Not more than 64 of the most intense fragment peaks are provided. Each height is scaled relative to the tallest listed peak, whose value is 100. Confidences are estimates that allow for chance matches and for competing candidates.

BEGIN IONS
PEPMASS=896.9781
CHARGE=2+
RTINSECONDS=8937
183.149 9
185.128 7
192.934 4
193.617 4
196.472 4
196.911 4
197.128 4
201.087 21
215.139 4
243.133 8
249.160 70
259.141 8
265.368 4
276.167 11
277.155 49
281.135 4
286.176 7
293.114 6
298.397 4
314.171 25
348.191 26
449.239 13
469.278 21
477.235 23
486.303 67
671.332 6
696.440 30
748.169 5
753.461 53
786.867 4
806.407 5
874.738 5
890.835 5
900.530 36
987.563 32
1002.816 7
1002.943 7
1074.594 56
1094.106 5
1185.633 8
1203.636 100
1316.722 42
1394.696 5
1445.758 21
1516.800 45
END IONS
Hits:
- YIAEIESSFGPIPITR (confident)
Calculated monoisotopic mass: 1791.9407 Da
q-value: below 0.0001
From protein: arsenite-transporting ATPase (CT0116, Q8KG52)
Protein positions: 268-283
Measured neutral mass: 1791.942 Da
Order not fixed by the main ion series: Y1-I2, P11-I12, P13-I14, T15-R16
Assigned peaks:
185.128  int IA
197.128  int IT-H2O
201.087  int AE
215.139  int IT
243.133  int EI
249.160  a2
259.141  b2-H2O
276.167  y2
277.155  b2
314.171  int IAE
348.191  b3
449.239  a4
469.278  y4-NH3
477.235  b4
486.303  y4
696.440  y6
753.461  y7
900.530  y8
987.563  y9
1074.594  y10
1185.633  y11-H2O
1203.636  y11
1316.722  y12
1445.758  y13
1516.800  y14

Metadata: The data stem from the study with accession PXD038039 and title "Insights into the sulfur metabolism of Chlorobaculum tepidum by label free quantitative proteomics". The sample derives from Chlorobaculum tepidum TLS. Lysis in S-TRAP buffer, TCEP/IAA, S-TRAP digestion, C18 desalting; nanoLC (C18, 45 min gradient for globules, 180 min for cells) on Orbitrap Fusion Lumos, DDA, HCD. Conditions of this sample: material: whole cell lysate; time: 40 hours post incubation. Proteins were digested with trypsin. Peptides were fragmented with HCD.